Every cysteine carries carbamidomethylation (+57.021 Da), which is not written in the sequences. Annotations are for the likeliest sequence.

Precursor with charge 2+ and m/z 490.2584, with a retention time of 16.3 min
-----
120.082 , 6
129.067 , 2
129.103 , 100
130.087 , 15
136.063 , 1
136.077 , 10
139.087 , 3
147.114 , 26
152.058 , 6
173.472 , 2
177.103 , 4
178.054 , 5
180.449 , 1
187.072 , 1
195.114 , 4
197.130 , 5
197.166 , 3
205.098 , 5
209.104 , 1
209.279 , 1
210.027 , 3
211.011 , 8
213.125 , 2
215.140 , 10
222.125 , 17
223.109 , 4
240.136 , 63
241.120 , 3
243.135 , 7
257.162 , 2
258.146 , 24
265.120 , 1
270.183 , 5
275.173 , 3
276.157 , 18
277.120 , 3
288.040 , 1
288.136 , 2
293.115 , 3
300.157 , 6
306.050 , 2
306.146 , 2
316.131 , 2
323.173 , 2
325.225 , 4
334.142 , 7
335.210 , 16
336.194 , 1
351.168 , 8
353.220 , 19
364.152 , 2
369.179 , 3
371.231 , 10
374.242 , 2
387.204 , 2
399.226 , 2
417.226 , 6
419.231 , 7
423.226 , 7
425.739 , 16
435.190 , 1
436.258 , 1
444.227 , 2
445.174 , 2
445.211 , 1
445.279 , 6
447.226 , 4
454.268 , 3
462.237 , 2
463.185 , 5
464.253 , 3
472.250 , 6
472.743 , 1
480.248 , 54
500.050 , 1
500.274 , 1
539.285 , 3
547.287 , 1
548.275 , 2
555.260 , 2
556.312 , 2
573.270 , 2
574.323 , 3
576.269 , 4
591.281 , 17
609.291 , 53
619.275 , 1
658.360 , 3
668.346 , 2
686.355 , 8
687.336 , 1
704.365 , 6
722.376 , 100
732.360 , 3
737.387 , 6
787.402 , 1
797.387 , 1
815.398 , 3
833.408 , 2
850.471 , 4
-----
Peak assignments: [(147.114, "y1 +K"), (276.157, "y2 +E"), (423.226, "y3 +F"), (480.248, "y4 +G"), (609.291, "y5 +E"), (722.376, "y6 +L"), (850.471, "y7 +K"), (425.739, "y7++"), (258.146, "b2 +EK"), (371.231, "b3 +L"), (500.274, "b4 +E"), (704.365, "b6 +GF"), (833.408, "b7 +E"), (129.103, "y1-H2O"), (130.087, "y1-NH3"), (462.237, "y4-H2O"), (591.281, "y5-H2O"), (417.226, "y7-NH3++"), (240.136, "b2-H2O"), (241.120, "b2-NH3"), (353.220, "b3-H2O"), (539.285, "b5-H2O"), (686.355, "b6-H2O"), (687.336, "b6-NH3"), (815.398, "b7-H2O"), (177.103, "int GF-CO"), (187.072, "int EG"), (205.098, "int GF"), (215.140, "int LE-CO"), (243.135, "int LE"), (277.120, "int FE"), (300.157, "int LEG"), (316.131, "int EGF-H2O"), (334.142, "int EGF"), (447.226, "int LEGF"), (463.185, "int EGFE"), (120.082, "F immonium")]
Proposed peptides:
- EKLEGFEK - 99%
Modifications: none
Formula: C44H70N10O15
Matched intensity: 75%
Bond coverage: 7 of 7
Order not shown by the fragments: none

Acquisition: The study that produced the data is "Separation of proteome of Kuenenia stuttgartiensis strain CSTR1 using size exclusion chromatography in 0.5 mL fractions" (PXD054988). The origin of the sample is Candidatus Kuenenia stuttgartensis. Recorded for this sample: run type: fraction series; strain: CSTR1; material: cell extract; extract: size exclusion fraction F4 (0.5 mL); fraction: F4. Enzyme: trypsin. These are HCD spectra acquired on Orbitrap Fusion.